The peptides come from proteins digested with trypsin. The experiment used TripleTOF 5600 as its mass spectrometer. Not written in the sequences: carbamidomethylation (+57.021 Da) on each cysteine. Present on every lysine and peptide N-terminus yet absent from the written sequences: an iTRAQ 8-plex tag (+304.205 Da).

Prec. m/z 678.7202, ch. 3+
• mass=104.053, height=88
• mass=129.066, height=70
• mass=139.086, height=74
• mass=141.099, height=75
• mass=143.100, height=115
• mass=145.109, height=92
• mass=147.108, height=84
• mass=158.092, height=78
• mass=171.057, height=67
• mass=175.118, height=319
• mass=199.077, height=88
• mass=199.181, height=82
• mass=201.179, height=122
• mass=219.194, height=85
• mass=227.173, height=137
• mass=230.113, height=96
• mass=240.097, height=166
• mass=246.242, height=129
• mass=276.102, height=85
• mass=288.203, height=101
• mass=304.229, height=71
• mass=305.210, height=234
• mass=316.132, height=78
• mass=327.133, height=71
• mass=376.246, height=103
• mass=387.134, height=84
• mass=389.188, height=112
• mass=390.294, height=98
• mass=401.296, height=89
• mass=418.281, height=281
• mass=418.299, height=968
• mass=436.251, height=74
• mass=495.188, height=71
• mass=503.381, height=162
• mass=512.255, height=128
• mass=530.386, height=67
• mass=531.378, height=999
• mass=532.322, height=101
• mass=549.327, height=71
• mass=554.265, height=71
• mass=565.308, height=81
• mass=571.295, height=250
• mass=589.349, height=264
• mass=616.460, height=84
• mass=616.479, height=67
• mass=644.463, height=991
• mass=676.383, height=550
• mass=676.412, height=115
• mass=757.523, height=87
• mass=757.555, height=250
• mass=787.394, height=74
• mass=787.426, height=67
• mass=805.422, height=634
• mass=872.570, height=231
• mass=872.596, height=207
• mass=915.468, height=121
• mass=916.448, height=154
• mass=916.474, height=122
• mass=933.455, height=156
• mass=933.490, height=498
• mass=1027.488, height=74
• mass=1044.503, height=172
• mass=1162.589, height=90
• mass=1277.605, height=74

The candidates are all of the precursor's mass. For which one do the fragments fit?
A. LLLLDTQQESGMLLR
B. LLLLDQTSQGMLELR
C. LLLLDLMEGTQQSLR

Answer: A
Matched b and y ions stand at 14 for A, 10 for B and 9 for C.

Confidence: very strong, 99%
Fragment annotation: b2 = 531.38; b3 = 644.46; b1 = 418.30; y7 = 805.42; y6 = 676.38; y8 = 933.49; y1 = 175.12; y5 = 589.35; b4 = 757.56; tag ion = 305.21; b5 = 872.57; y9-NH3 = 1044.50; a2 = 503.38; y8-NH3 = 916.45; int LL = 227.17; y8-H2O iso1 = 916.47; y8-H2O = 915.47; int SGML = 389.19; y2 = 288.20; y4 = 532.32; a1 = 390.29; int TQ = 230.11; y10 = 1162.59; M immonium = 104.05; int SGM = 276.10; int LL-CO = 199.18; y1-NH3 = 158.09; y11 = 1277.61; a3 = 616.48; y7-H2O = 787.43